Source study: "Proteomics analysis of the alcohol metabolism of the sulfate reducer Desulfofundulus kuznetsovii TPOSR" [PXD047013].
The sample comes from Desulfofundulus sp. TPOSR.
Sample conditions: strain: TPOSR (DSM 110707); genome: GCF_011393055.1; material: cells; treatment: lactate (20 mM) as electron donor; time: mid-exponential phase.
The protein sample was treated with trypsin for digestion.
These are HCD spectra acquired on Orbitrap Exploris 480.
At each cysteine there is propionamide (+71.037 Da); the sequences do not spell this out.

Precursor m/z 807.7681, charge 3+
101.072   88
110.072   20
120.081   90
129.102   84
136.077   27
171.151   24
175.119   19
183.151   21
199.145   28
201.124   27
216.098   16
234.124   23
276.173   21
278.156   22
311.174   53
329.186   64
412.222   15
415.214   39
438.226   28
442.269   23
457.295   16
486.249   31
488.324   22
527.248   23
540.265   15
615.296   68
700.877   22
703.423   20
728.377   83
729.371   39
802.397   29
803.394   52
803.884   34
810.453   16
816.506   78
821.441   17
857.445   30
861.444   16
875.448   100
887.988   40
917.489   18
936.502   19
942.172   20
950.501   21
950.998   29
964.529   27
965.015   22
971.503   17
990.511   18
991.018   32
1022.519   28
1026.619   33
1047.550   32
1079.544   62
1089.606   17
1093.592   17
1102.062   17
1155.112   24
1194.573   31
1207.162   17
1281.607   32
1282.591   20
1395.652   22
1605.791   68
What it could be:
  LSQLFKVPLNSDGFFLEAHMK	90%
Formula: C113H173N27O30S
Calculated monoisotopic mass: 2420.2562 Da
Precursor error: +10.8 ppm
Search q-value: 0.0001
Order not shown by the fragments: L1-S2, F5-V7, P8-L9, M20-K21
Assigned peaks:
101.072   88 Q immonium
110.072   20 H immonium
120.081   90 F immonium
129.102   84 y1-H2O+
136.077   27 ?
171.151   24 ?
175.119   19 ?
183.151   21 ?
199.145   28 ?
201.124   27 b2+
216.098   16 internal SQ
234.124   23 ?
276.173   21 internal FK
278.156   22 y2+
311.174   53 b3-H2O+
329.186   64 b3+
412.222   15 internal PLNS
415.214   39 y3+
438.226   28 y7++
442.269   23 b4+
457.295   16 ?
486.249   31 y4+
488.324   22 internal LFKV
527.248   23 internal PLNSD
540.265   15 y9++
615.296   68 y5+
700.877   22 ?
703.423   20 ?
728.377   83 y6+
729.371   39 ?
802.397   29 ?
803.394   52 y14++
803.884   34 ?
810.453   16 ?
816.506   78 b7+
821.441   17 ?
857.445   30 y7-H2O+
861.444   16 ?
875.448   100 y7+
887.988   40 ?
917.489   18 ?
936.502   19 ?
942.172   20 ?
950.501   21 ?
950.998   29 ?
964.529   27 ?
965.015   22 ?
971.503   17 ?
990.511   18 y17++
991.018   32 y17++ iso1
1022.519   28 y8+
1026.619   33 b9+
1047.550   32 ?
1079.544   62 y9+
1089.606   17 ?
1093.592   17 ?
1102.062   17 y19-H2O++
1155.112   24 ?
1194.573   31 y10+
1207.162   17 ?
1281.607   32 y11+
1282.591   20 ?
1395.652   22 y12+
1605.791   68 y14+